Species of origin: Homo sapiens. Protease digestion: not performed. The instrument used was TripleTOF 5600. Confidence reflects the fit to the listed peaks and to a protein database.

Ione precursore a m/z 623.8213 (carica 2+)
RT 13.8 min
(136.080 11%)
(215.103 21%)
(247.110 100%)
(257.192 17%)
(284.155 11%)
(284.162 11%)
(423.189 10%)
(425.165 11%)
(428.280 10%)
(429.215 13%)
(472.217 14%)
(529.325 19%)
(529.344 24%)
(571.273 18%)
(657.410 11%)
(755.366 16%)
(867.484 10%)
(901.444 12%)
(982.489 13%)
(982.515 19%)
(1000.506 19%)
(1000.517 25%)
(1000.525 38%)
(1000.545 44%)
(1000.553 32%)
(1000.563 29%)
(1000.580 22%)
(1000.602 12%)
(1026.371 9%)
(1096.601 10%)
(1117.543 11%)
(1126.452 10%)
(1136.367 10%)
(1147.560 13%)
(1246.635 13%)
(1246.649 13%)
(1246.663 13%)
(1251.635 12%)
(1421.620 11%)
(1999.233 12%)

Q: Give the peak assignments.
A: 247.110 y2 +PM, 1147.560 y10, 215.103 b2 +VD, 901.444 b8, 1000.525 b9 +V, 755.366 b7-H2O, 982.515 b9-H2O, 1246.635 p, 428.280 internal TVKV

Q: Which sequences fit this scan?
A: VDEQTTVKVPM
Probability: 99%
Other possibilities: none found

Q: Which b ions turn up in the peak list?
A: b2, b8 and b9.

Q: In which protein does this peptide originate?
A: Alpha-1-antiproteinase (SERPINA1, P34955, Bos taurus), residues 232 to 242.

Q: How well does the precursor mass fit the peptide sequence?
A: The m/z should be 623.8210 in theory, so the error is +0.4 ppm.

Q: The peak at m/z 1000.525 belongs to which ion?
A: Ion b9 is the peak at m/z 1000.525: the first 9 residues (VDEQTTVKV), charge 1+.